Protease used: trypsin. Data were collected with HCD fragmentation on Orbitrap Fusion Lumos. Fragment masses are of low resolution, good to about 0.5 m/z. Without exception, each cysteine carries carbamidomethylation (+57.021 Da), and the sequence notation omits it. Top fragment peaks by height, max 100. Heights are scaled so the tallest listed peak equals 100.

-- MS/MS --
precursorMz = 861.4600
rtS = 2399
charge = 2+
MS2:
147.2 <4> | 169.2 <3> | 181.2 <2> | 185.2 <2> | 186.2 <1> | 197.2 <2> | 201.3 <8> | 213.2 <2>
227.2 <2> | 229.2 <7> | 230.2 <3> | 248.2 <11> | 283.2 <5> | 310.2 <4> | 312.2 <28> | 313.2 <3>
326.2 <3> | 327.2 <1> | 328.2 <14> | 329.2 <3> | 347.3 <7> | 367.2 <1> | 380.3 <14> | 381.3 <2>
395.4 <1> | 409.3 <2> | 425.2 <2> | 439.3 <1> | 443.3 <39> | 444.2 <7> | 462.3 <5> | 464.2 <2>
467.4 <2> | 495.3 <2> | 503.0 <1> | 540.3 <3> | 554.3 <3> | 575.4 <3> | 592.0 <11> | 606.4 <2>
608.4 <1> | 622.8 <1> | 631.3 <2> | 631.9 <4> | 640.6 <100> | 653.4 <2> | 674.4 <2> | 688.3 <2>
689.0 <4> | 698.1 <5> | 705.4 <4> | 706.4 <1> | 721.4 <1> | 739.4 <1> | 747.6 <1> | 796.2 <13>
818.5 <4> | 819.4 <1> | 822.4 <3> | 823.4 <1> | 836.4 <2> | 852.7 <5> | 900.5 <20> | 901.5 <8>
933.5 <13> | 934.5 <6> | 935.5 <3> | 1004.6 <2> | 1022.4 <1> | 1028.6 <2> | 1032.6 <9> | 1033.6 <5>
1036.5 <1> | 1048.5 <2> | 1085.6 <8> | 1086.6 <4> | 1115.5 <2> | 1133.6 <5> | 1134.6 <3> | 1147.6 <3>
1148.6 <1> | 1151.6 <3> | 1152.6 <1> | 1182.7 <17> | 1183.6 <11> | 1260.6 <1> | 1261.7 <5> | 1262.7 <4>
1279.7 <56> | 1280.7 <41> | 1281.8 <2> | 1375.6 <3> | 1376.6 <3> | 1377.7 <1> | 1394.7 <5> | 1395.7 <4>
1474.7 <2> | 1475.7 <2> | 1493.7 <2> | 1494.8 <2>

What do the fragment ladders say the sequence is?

Precursor m/z 861.4600, charge 2+, neutral mass 1720.905 Da.

The y ions, taken from the C-terminus, build up from water plus a proton (19.018):
y1 147.2: +128.2 = K/Q
y2 248.2: +101.0 = T
y3 347.3: +99.1 = V
y4 462.3: +115.0 = D
y5 575.4: +113.1 = L/I
y6 674.4: +99.0 = V
y8 900.5: +226.1 = possibly E + P, or L/I + L/I
y10 1085.6: +185.1 = possibly A + N, or G + K/Q
y11 1182.7: +97.1 = P
y12 1279.7: +97.0 = P
y13 1394.7: +115.0 = D
Remainder from the last y ion to MH+: 327.2 = an open gap

b series, read from the N-terminus, starting from a proton (1.007):
b2 229.2: +228.2 = possibly D + L/I, or E + V, or M + P, or N + N
b3 328.2: +99.0 = V
b4 443.3: +115.1 = D
b5 540.3: +97.0 = P
b 822.4: +282.1 = an open gap
b 1048.5: +226.1 = possibly E + P, or L/I + L/I
b 1147.6: +99.1 = V
b 1375.6: +228.0 = possibly D + L/I, or E + V, or M + P, or N + N
b 1474.7: +99.1 = V
Mass difference, last b ion to MH+ minus H2O: 229.2 = possibly D + N, or K/Q + T

Partial sequence: [228.2 Da]VDPP[185.1 Da][226.1 Da]VLDVT(K/Q). Leu and Ile weigh the same, so both are written L.

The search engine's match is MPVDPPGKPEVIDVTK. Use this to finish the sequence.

MP weighs 228.093, for the gap of 228.2.
GK weighs 185.116, for the gap of 185.1.
PE weighs 226.095, for the gap of 226.1.
The peptide's calculated mass is 1720.907 Da.

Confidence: confident
Identified fragments:
y12²⁺	640.6
y12	1279.7
y12 iso1	1280.7
b4	443.3
y8	900.5
y11	1182.7
b3	328.2
y15²⁺	796.2
y2	248.2
y11²⁺	592.0
y11 iso1	1183.6
y10	1085.6
a2	201.3
y3	347.3
b2	229.2
y12-H2O	1261.7
y4	462.3
y13	1394.7
y1	147.2
b3-H2O	310.2
y10 iso1	1086.6
y13 iso1	1395.7
y5	575.4
b5	540.3
b8	822.4
b13	1375.6
b11	1147.6
b13 iso1	1376.6
b14	1474.7
y6	674.4
b14 iso1	1475.7
b10	1048.5
b11 iso1	1148.6
b8 iso1	823.4